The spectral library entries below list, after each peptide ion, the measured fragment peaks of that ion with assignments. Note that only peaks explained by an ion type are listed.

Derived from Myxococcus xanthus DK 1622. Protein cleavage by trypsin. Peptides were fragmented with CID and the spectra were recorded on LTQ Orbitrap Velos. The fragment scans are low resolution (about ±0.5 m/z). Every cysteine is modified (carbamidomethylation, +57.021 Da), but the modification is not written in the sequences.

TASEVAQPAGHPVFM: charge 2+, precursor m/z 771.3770
488.3, 13 = b5; 559.3, 11 = b6; 623.5, 14 = b13^2; 687.4, 44 = y6 or b7; 855.5, 100 = y8; 856.5, 36 = y8 iso1; 966.5, 11 = y9-NH3; 983.6, 17 = y9; 1049.6, 10 = b11; 1054.6, 35 = y10;
1055.5, 9 = y10 iso1; 1245.8, 13 = b13
Reliability: very high, 98%